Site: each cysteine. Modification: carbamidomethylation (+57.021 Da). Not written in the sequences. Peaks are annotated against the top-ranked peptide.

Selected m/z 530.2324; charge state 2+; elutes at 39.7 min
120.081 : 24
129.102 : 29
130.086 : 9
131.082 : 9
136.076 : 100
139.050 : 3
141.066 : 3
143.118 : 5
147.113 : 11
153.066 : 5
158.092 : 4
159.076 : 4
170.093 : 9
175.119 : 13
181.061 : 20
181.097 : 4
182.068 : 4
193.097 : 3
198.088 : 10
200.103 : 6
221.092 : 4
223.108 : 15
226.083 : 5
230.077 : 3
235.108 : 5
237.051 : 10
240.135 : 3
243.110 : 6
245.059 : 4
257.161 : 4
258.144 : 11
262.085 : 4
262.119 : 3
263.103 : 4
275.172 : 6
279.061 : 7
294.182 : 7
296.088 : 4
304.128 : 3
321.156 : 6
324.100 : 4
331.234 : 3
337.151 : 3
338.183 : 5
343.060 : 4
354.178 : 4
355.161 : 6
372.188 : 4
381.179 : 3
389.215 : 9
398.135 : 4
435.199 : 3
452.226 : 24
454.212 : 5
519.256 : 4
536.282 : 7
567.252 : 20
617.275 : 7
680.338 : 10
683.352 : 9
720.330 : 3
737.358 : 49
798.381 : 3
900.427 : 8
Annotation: 120.081 imm F | 129.102 y1-18 | 130.086 y1-17 | 147.113 y1 | 198.088 b2-64 | 245.059 b2-17 | 257.161 y2-18 | 258.144 y2-17 | 262.085 b2 | 275.172 y2 | 372.188 y3-17 | 389.215 y3 | 519.256 y4-17 | 536.282 y4 | 683.352 y5 | 798.381 y6
Best candidate: NM[Oxidation]DFFNQK - high, 99%
Chemical formula: C46H66N12O15S; Calculated monoisotopic mass: 1058.4491 Da; Precursor error: +1.1 ppm; Share of listed intensity explained: 25%; Cleavages seen: 6 of 7; Protein match: Antigen, putative (TDE_2699, Q73J77); Position in protein: 145-152; Protein's organism: Treponema denticola
Further peaks fit a co-eluting peptide: ASYGIDNYR, 2+, precursor 529.75. Ions: 159.076 b2 | 175.119 y1 | 338.183 y2 | 452.226 y3 | 567.252 y4 | 680.338 y5 | 737.358 y6 | 900.427 y7

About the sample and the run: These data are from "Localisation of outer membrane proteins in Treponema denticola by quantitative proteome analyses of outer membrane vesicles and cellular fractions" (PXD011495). Organism of origin: Treponema denticola ATCC 35405. The sample: strain: ATCC 35405. Proteolytic enzyme: trypsin. Spectra were recorded on Q Exactive using HCD fragmentation.